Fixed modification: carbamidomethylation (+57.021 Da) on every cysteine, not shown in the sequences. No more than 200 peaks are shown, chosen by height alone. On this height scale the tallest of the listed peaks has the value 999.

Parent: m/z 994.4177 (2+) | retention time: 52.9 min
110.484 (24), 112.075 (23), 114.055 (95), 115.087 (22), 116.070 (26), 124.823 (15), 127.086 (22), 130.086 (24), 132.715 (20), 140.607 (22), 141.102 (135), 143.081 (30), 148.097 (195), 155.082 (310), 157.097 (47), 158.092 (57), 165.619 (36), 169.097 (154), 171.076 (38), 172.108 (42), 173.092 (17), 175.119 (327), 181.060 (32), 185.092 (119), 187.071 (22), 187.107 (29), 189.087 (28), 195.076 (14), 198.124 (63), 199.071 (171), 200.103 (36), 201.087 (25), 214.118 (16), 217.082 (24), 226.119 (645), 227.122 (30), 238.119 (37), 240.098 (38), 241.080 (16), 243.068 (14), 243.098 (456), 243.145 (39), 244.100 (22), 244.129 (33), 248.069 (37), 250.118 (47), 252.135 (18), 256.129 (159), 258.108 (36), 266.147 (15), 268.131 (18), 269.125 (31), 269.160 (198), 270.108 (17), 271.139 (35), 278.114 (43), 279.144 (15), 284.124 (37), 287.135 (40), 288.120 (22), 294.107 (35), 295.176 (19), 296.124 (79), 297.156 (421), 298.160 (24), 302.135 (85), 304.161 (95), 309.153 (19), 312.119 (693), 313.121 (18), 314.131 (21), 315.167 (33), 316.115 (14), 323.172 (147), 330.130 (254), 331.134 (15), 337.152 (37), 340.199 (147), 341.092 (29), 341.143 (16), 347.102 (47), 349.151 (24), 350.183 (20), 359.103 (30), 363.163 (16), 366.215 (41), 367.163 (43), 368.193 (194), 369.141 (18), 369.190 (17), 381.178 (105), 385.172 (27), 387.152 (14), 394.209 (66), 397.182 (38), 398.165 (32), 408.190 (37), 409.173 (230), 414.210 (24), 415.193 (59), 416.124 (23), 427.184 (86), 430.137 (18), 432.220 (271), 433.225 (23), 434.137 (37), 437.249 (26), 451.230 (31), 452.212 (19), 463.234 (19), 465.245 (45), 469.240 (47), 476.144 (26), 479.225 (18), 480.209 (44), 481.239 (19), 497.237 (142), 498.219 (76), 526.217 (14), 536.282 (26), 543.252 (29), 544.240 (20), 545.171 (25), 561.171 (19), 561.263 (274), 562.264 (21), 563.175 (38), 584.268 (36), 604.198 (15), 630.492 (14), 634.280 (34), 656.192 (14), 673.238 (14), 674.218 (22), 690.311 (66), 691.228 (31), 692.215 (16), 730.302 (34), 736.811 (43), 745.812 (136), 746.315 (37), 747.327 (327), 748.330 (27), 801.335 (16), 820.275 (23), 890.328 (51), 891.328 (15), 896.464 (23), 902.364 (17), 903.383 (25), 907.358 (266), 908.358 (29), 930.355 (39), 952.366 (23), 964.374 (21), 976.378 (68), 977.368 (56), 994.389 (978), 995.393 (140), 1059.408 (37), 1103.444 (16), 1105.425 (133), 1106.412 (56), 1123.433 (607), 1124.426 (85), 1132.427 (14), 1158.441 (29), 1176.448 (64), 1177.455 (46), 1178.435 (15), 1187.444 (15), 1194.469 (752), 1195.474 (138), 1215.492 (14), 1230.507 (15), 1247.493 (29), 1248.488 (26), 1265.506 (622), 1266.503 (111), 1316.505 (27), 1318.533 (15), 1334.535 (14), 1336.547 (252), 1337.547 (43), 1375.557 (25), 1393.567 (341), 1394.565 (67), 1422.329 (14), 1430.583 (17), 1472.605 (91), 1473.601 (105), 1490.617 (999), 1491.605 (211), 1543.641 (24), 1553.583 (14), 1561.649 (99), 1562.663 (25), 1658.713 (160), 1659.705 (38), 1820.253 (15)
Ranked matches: {"(+42.01)-AESPAPGAAAESCGEEQER": 0.99}
Mods: acetylation on the N-terminus
Theoretical neutral mass: 1986.8225 Da
Error: -0.8 ppm
Matched intensity: 74%
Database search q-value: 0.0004
Measured neutral mass: 1986.821 Da
Matched peaks:
1490.617	y14
1194.469	y10
312.119	b3-H2O
226.119	int APG
1265.506	y11
1123.433	y9
243.098	b2
297.156	int APGA
1393.567	y13
175.119	y1
747.327	y6
155.082	int PG
561.263	y4
432.220	y3
907.358	y7
330.130	b3
1336.547	y12
409.173	b4-H2O
368.193	int PGAAA
199.071	int ES-H2O
1658.713	y16
256.129	int SPA
169.097	int PA
323.172	int PAPG
497.237	int PGAAAE
1195.474	y10 13C
745.812	y14^2
141.102	int PA-CO
1105.425	y9-H2O
185.092	int SP
1266.503	y11 13C
1473.601	y14-NH3
1561.649	y15
304.161	y2
114.055	b1
1472.605	y14-H2O
427.184	b4
302.135	a3
498.219	b5
976.378	y8-H2O
1394.565	y13 13C
394.209	int PAPGA
690.311	y5
415.193	y3-NH3
158.092	y1-NH3
977.368	y8-NH3
1106.412	y9-NH3
890.328	y7-NH3
157.097	int SP-CO
347.102	int CGE
465.245	int PAPGAA
480.209	b5-H2O
1337.547	y12 13C
736.811	y14-H2O^2
287.135	y2-NH3
1659.705	y16 13C
240.098	int EQ-H2O
248.069	int SC
434.137	int ESCG
238.119	int SPA-H2O
746.315	y14^2 13C
258.108	int EQ
200.103	int GAA
271.139	int GAAA
730.302	y6-NH3
634.280	b7-H2O
227.122	int APG 13C
143.081	int AA
543.252	y4-H2O
1247.493	y11-H2O
908.358	y7 13C
189.087	int ES-CO
748.330	y6 13C
385.172	int ESPA
476.144	int CGEE
1248.488	y11-H2O 13C
1375.557	y13-H2O
1562.663	y15 13C
201.087	int AE
298.160	int APGA 13C
414.210	y3-H2O
217.082	int ES
1543.641	y15-H2O
433.225	y3 13C
115.087	int AA-CO
187.071	int GE
288.120	int AES
244.100	b2 13C
127.086	int PG-CO
562.264	y4 13C
544.240	y4-NH3
313.121	b3-H2O 13C
369.141	int EEQ-H2O
270.108	int AES-H2O
173.092	int AE-CO
214.118	int AAA
331.134	b3 13C
1318.533	y12-H2O
891.328	y7-NH3 13C
387.152	int EEQ
316.115	int GEE

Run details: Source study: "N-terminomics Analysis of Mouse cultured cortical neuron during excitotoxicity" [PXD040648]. Sample source (organism): Mus musculus. Recorded for this sample: strain: C57BL/6; material: primary cortical neurons (embryonic, 7 days in vitro); medium: neurobasal medium with B27; extract: N-terminal peptide enrichment (TAILS); fraction: fraction 1. Digested with trypsin. Instrument: LTQ Orbitrap, HCD.